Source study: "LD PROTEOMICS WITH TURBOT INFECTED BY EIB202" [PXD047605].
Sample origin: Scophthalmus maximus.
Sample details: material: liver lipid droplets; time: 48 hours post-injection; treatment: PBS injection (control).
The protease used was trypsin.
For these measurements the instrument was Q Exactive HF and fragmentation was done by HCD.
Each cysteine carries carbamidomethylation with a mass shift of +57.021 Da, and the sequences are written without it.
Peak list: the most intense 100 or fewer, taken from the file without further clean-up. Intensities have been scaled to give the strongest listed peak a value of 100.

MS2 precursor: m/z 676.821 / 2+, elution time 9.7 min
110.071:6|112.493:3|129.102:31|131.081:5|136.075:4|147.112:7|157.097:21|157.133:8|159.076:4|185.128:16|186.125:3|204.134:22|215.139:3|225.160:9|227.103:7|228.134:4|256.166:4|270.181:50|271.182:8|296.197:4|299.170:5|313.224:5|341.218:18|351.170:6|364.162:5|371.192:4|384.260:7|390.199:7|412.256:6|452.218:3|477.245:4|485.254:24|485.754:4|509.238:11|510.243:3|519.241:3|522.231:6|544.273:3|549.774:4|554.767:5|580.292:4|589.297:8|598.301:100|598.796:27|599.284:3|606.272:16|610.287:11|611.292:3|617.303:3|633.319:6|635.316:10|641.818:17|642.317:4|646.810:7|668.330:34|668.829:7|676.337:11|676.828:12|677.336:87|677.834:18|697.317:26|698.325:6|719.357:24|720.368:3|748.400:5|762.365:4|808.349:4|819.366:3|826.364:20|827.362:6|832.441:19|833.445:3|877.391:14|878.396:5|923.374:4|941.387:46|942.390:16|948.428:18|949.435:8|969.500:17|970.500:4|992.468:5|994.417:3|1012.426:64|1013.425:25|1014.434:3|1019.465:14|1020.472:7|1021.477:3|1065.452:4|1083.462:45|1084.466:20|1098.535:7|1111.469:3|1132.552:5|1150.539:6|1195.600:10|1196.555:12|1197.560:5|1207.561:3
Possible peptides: {"GVLAADESTGTM(+15.99)GK": "99%"}
Modifications: oxidation on M12
Monoisotopic mass: 1351.6289 Da
Explained intensity: 52%
Measured neutral mass: 1351.627 Da
Order not shown by the fragments: G1-V2
Fragment annotation:
- 147.112: y1
- 204.134: y2
- 351.170: y3
- 452.218: y4
- 509.238: y5
- 610.287: y6
- 697.317: y7
- 826.364: y8
- 941.387: y9
- 1012.426: y10
- 1083.462: y11
- 1196.555: y12
- 157.097: b2
- 270.181: b3
- 341.218: b4
- 412.256: b5
- 186.125: y2-H2O
- 633.319: y7-CH4SO
- 762.365: y8-CH4SO
- 808.349: y8-H2O
- 877.391: y9-CH4SO
- 923.374: y9-H2O
- 948.428: y10-CH4SO
- 994.417: y10-H2O
- 1019.465: y11-CH4SO
- 1065.452: y11-H2O
- 1132.552: y12-CH4SO
- 129.102: a2
- 313.224: a4
- 384.260: a5
- 157.133: internal LA-CO
- 185.128: internal LA
- 256.166: internal LAA
- 371.192: internal LAAD
- 271.182: b3 13C
- 510.243: y5 13C
- 611.292: y6 13C
- 698.325: y7 13C
- 827.362: y8 13C
- 878.396: y9-CH4SO 13C
- 942.390: y9 13C
- 949.435: y10-CH4SO 13C
- 1013.425: y10 13C
- 1014.434: y10 13C2
- 1020.472: y11-CH4SO 13C
- 1021.477: y11-CH4SO 13C2
- 1084.466: y11 13C
- 1197.560: y12 13C
Probable second peptide in the scan: ASPEHIISEGEGK, charge 2, m/z 677.34; its peaks: b2 159.076, y4 390.199, y5 519.241, b5 522.231, y6 606.272, b6 635.316, y7 719.357, b7 748.400, y8 832.441, y9 969.500, y10 1098.535, b11 1150.539, y11 1195.600, b12 1207.561